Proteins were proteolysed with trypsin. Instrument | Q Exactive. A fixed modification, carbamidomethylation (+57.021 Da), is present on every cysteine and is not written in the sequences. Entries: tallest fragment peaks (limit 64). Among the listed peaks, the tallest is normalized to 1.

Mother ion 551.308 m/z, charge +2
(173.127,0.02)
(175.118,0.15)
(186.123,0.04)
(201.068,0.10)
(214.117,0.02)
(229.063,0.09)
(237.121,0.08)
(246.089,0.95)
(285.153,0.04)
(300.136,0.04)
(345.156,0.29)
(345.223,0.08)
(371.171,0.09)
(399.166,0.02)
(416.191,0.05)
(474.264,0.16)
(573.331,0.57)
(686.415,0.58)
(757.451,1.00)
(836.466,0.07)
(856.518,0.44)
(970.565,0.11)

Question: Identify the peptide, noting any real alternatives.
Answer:
1. MNVAIVEAVR	0.99

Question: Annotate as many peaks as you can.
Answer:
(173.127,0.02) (n/a)
(175.118,0.15) (y1)
(186.123,0.04) (internal NV-CO)
(201.068,0.10) (n/a)
(214.117,0.02) (internal NV)
(229.063,0.09) (b2-NH3)
(237.121,0.08) (n/a)
(246.089,0.95) (b2)
(285.153,0.04) (internal NVA)
(300.136,0.04) (n/a)
(345.156,0.29) (b3)
(345.223,0.08) (y3)
(371.171,0.09) (n/a)
(399.166,0.02) (b4-NH3)
(416.191,0.05) (b4)
(474.264,0.16) (y4)
(573.331,0.57) (y5)
(686.415,0.58) (y6)
(757.451,1.00) (y7)
(836.466,0.07) (n/a)
(856.518,0.44) (y8)
(970.565,0.11) (y9)

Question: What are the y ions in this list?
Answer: y1, y3, y4, y5, y6, y7, y8 and y9.

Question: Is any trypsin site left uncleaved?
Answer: None.

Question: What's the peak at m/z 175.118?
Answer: The ion y1 gives the peak at m/z 175.118; it corresponds to the last residue (R), charge 1+.

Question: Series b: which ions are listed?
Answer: b2, b3 and b4.